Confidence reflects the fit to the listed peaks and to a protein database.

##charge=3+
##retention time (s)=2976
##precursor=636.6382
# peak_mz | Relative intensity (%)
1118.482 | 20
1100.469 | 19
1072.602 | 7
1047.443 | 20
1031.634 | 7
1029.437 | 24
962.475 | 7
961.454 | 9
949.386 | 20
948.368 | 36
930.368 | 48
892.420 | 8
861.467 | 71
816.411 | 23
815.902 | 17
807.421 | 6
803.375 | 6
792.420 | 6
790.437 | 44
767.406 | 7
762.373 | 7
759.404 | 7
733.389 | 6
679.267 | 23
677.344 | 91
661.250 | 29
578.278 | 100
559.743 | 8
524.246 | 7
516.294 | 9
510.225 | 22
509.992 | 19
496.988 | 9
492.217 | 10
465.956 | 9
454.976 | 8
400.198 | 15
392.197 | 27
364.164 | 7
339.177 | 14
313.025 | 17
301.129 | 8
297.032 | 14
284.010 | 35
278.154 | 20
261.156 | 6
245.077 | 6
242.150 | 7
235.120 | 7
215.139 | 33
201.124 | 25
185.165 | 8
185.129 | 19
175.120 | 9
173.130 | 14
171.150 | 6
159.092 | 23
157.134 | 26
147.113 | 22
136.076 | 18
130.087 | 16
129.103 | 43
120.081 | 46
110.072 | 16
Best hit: EDAPHEPDGVALVWNMK
Conf.: 99%
Elemental formula: C84H126N22O27S
Calculated monoisotopic mass: 1906.8883 Da
Precursor neutral mass: 1906.893 Da
Annotation: 110.07 (imm. H), 129.10 (y1-18), 130.09 (y1-17), 147.11 (y1), 157.13 (int AL-28), 159.09 (imm. W), 185.13 (int AL), 235.12 (int PH), 245.08 (b2), 278.15 (y2), 301.13 (int WN), 339.18 (y5^2), 364.16 (int PHE), 392.20 (y3), 400.20 (int VWN), 559.74 (b11^2), 578.28 (y4), 661.25 (b6-18), 677.34 (y5), 679.27 (b6), 790.44 (y6), 861.47 (y7), 930.37 (b9-18), 948.37 (b9), 1029.44 (b10-18), 1047.44 (b10), 1100.47 (b11-18), 1118.48 (b11)

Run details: Organism: Homo sapiens. Ion dissociation was performed by HCD.